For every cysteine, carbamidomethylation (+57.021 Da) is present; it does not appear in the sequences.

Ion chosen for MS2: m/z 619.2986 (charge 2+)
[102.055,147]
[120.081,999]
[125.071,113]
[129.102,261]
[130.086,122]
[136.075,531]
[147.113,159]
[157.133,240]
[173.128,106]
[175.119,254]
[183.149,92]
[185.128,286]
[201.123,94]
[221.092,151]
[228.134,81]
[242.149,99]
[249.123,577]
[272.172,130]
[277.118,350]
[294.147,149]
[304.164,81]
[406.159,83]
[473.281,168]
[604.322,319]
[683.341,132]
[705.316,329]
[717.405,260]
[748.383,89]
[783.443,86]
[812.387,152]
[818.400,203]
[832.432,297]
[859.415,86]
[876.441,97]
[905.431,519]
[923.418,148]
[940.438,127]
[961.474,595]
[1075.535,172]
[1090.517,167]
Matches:
1. FEEDLMNIAR - 0.99
Modifications: none
Error: +1.4 ppm
Share of listed intensity explained: 53%
Bonds covered: 7 of 9
Residues whose order the peaks leave open: N7-A9
What each peak is:
y1: 175.119
y4: 473.281
y5: 604.322
y6: 717.405
y7: 832.432
y8: 961.474
y9: 1090.517
b2: 277.118
b3: 406.159
a2: 249.123
int(IA-CO): 157.133
int(IA): 185.128
int(NI): 228.134
imm. E: 102.055
imm. F: 120.081

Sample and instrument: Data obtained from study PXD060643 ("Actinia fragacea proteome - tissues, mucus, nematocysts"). Sample from Actinia fragacea. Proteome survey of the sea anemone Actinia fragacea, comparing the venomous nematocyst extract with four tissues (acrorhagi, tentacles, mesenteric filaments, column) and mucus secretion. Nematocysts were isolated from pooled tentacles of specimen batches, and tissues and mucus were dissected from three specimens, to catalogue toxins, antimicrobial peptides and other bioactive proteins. The proteins underwent trypsin digestion. MS instrument: Q Exactive HF.